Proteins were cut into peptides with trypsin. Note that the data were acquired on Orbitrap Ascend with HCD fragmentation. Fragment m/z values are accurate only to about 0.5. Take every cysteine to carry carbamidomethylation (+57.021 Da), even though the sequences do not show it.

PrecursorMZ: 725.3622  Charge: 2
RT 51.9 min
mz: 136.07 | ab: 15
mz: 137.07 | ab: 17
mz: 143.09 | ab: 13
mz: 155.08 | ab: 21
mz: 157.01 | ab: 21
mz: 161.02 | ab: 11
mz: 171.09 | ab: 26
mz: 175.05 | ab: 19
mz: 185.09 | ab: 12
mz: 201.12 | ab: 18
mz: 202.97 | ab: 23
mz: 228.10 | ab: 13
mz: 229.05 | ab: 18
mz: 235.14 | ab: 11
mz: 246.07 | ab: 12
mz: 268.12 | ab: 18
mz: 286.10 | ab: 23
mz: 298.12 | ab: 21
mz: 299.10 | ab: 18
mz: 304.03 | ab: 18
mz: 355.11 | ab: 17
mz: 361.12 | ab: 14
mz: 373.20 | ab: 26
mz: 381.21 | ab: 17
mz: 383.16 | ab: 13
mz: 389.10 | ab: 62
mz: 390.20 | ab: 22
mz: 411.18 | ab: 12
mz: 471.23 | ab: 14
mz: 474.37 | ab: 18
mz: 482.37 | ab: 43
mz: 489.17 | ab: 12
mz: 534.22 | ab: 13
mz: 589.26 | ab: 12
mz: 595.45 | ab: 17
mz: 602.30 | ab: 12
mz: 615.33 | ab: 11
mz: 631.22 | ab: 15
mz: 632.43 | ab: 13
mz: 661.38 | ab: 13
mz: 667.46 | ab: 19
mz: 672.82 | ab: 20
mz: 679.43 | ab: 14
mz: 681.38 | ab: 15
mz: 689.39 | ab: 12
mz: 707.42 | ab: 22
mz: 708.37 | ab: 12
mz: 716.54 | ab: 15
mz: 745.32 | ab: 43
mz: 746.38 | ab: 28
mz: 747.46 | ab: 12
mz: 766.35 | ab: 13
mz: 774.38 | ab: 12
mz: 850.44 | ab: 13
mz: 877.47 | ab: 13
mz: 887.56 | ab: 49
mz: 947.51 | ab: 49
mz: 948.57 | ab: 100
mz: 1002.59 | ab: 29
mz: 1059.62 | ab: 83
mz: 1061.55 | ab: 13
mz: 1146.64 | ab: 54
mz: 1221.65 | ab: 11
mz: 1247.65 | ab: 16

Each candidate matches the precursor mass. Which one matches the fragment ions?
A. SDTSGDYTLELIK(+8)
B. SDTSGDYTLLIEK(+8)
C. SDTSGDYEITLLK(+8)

C, namely SDTSGDYEITLLK(+8). Count of matched b and y ions: 11 for A, 9 for B and 13 for C.

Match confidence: 0.99
Labelled peaks: 155.08 [y1+], 268.12 [y2+], 381.21 [y3+], 482.37 [y4+], 595.45 [y5+], 887.56 [y7+], 1002.59 [y8+], 1059.62 [y9+], 1146.64 [y10+], 1247.65 [y11+], 202.97 [b2+], 304.03 [b3+], 137.07 [y1-H2O+], 707.42 [y6-NH3+], 185.09 [b2-H2O+], 286.10 [b3-H2O+], 373.20 [b4-H2O+], 175.05 [a2+], 716.54 [prec-H2O++], 136.07 [imm(Y)], 708.37 [y6-NH3+ M+1]